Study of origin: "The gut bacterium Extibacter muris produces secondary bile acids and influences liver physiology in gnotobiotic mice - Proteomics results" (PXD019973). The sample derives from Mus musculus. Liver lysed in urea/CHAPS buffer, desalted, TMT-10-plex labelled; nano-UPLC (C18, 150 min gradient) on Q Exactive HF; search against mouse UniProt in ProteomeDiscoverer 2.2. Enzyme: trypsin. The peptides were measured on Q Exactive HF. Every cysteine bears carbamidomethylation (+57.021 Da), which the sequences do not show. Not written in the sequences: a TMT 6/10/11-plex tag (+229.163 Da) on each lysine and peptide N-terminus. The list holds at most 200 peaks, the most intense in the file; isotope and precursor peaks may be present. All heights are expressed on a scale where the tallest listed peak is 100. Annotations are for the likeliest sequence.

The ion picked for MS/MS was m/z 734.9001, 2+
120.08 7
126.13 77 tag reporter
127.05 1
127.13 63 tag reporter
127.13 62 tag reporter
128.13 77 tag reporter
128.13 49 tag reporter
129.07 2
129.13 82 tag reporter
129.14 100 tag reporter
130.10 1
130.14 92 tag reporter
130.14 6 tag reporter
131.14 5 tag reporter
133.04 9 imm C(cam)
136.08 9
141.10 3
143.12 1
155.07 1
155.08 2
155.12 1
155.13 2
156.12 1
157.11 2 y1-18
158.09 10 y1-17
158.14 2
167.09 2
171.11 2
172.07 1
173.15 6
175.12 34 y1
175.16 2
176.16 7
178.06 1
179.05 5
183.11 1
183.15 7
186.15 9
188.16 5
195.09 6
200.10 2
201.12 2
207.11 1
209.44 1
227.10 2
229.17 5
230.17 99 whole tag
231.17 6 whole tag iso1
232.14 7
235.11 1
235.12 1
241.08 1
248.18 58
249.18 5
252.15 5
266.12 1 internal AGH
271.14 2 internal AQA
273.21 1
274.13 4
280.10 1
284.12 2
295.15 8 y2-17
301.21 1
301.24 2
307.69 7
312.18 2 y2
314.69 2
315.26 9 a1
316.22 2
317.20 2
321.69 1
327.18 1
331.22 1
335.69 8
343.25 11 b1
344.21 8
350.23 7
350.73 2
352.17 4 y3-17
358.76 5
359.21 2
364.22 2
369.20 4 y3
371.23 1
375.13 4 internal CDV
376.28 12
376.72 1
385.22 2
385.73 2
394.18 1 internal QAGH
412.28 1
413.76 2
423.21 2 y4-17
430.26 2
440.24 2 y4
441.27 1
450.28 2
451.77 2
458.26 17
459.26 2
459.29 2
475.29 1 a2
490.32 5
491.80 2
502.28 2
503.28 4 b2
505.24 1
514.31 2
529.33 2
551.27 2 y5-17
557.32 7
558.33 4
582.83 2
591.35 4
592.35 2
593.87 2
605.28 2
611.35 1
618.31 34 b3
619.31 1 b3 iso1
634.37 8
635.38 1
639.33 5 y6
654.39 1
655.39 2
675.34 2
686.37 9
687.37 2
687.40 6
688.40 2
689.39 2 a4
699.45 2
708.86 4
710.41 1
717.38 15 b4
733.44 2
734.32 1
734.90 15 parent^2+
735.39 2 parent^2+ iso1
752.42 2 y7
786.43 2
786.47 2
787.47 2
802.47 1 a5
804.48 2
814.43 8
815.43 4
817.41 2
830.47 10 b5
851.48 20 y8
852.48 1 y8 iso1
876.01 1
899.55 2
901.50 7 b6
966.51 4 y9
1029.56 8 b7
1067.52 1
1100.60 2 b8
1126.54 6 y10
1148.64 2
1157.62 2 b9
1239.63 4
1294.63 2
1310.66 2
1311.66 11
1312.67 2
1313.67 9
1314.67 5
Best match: LCDVLAQAGHR [99%]
Mods: only the fixed ones
Formula: C59[13C]4H106N19[15N]O18S
Calculated monoisotopic mass: 1467.7819 Da
Error: +2.5 ppm
Explained intensity: 69%
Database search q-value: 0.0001
From protein: Sulfite oxidase, mitochondrial (Suox, Q8R086)
Protein positions: 299-309
Organism: Mus musculus